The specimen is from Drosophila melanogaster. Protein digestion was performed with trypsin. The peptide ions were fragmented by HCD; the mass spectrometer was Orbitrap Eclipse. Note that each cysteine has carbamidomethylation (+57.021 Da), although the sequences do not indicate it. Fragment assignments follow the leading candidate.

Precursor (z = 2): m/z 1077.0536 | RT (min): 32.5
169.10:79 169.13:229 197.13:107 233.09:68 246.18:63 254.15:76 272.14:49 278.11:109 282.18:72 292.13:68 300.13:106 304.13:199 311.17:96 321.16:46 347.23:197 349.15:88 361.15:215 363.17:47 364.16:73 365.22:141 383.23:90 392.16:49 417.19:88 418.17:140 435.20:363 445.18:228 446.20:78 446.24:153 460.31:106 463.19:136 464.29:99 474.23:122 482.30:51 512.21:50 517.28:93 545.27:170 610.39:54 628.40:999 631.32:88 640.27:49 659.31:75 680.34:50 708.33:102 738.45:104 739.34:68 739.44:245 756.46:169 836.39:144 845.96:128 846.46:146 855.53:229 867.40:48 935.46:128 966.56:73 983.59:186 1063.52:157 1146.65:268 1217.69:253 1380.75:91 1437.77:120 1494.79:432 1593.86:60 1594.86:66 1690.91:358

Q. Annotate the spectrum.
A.
246.18  y2
347.23  y3
460.31  y4
628.40  y6
756.46  y7
855.53  y8
983.59  y9
1146.65  y10
1217.69  y11
1380.75  y12
1437.77  y13
1494.79  y14
1593.86  y15
1690.91  y16
845.96  y16++
278.11  b3
392.16  b5
463.19  b6
659.31  b8
610.39  y6-H2O
738.45  y7-H2O
739.44  y7-NH3
966.56  y9-NH3
445.18  b6-H2O
364.16  a5
435.20  a6
631.32  a8
169.10  int AP
169.13  int PV-CO
197.13  int PV
254.15  int PVG
282.18  int PAL
292.13  int YQ
311.17  int PVGG
349.15  int YGGA
363.17  int AYQ
383.23  int PALT
474.23  int PVGGY
482.30  int PALTV
545.27  int PVGGYA
846.46  y16++ isotope
1594.86  y15 isotope

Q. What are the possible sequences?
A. GGYGGAPVGGYAYQVQPALTVK [0.99]

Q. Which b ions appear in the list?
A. b3, b5, b6 and b8.

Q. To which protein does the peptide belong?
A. Chorion protein S18 (Cp18, P07184), residues 25 to 46; the same sequence is also encoded elsewhere (other genes: 1).